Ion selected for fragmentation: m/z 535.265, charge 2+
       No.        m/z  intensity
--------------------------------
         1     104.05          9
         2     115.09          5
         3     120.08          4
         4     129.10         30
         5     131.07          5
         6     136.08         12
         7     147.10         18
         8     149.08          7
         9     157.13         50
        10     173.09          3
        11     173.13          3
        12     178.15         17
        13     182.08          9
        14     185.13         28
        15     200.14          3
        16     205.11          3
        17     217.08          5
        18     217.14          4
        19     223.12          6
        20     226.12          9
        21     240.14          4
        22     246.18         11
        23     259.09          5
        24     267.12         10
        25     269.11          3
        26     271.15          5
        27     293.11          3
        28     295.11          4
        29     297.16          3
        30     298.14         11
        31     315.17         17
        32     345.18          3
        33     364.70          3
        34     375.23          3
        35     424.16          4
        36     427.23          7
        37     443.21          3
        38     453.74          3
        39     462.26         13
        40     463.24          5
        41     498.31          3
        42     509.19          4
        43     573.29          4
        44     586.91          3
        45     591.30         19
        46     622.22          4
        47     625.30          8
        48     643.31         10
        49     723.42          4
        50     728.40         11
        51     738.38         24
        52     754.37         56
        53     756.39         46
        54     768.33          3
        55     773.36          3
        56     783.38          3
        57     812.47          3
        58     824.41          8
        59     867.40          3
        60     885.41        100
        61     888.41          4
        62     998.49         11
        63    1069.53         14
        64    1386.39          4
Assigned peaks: y2 +KV at 246.18, y3 +E at 375.23, y4 +S at 462.26, y5 +E at 591.30, y6 +Y at 754.37, y7 +M at 885.41, y7 2+ at 443.21, y8 +L at 998.49, b2 +AL at 185.13, y4-NH3 2+ at 223.12, y5-H2O at 573.29, y7-H2O at 867.40, a2 at 157.13, prec at 1069.53, int(ES) at 217.08, int(MY-CO) at 267.12, int(YE) at 293.11, int(MY) at 295.11, int(SEK) at 345.18, int(MYE) at 424.16, int(YESE) at 509.19, imm M at 104.05, imm Y at 136.08
Ranking:
1. ALMYESEKV: 0.99
Chemical formula: C47H76N10O16S; Calculated monoisotopic mass: 1068.5161 Da; Intensity explained: 53%; Backbone bonds with an ion: 7 of 8; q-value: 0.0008; From protein: Synaptosomal-associated protein 29 (SNAP29, O95721); Location: 65-73; Taxon: Homo sapiens; Order not fixed by the main ion series: K8-V9
Looks chimeric with: EELRDIPQA (2+, m/z 535.78): b2 at 259.09, y3 at 315.17, b5 at 643.31, b6 at 756.39, y7 at 812.47

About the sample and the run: The analysed material came from Homo sapiens. Conditions of this sample: strain: HCT116; material: colon cancer cells. No digest: the peptides were measured without adding a protease. Run on Orbitrap Fusion Lumos.